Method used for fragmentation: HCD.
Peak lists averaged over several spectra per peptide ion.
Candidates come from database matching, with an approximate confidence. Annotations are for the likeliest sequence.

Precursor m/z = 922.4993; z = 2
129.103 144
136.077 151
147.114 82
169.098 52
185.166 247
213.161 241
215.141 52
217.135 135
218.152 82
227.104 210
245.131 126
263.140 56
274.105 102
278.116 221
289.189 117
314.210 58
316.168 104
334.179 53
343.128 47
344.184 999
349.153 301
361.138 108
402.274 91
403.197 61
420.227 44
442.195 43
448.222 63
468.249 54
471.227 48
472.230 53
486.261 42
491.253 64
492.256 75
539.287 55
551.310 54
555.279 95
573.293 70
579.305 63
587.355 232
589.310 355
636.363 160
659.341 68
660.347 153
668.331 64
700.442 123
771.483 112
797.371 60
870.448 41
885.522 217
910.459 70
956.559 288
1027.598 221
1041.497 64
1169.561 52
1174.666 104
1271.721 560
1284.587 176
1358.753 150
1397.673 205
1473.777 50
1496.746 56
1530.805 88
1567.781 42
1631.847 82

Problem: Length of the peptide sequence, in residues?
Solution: 19 residues in total.

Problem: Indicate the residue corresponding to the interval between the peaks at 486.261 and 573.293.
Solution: The observed gap, 87.032, agrees with the residue mass of serine (S), 87.032.

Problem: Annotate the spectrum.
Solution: 1271.721 (y13), 956.559 (y10), 185.166 (a2), 213.161 (b2), 587.355 (y6), 1027.598 (y11), 885.522 (y9), 636.363 (y13²⁺), 1358.753 (y14), 700.442 (y7), 771.483 (y8), 361.138 (internal TGDS), 1174.666 (y12), 316.168 (internal PFA), 274.105 (internal TGD), 555.279 (b6-H2O), 1530.805 (y16), 1631.847 (y17), 573.293 (b6), 403.197 (internal SPFA), 314.210 (b3), 468.249 (b5-H2O), 1473.777 (y15), 486.261 (b5), 870.448 (b9-H2O)

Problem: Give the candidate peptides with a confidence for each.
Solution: VLTGDSPFAANALGKLAAQ (almost certain)